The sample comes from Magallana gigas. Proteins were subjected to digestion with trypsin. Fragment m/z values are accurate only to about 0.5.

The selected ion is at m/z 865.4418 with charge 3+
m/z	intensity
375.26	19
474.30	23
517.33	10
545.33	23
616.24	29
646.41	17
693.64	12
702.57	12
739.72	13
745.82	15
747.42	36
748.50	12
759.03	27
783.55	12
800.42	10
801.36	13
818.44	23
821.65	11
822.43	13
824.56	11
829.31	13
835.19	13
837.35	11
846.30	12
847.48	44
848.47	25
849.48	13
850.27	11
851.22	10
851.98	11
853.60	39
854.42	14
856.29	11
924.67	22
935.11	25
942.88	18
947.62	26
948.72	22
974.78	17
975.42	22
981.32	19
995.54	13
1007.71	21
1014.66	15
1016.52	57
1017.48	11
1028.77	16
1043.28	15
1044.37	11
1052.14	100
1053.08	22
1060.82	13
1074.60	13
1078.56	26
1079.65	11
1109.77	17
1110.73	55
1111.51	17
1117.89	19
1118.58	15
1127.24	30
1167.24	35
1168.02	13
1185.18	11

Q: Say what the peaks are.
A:
- 375.26: y3
- 474.30: y4
- 545.33: y5
- 646.41: y6
- 702.57: b12^2+
- 747.42: y7
- 748.50: y7 13C
- 759.03: b13^2+
- 800.42: y8-H2O
- 818.44: y8
- 824.56: b14^2+
- 847.48: b7
- 848.47: b7 13C
- 924.67: b16^2+
- 947.62: y9
- 975.42: b8
- 1016.52: b18-H2O^2+
- 1052.14: b19-H2O^2+
- 1074.60: b9
- 1078.56: y10
- 1079.65: y10 13C
- 1110.73: b20^2+
- 1127.24: y20^2+
- 1167.24: b21^2+

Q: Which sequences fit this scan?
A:
* LDIPTC[Carbamidomethyl]FQVLSEIMEATTAVLDK - 0.99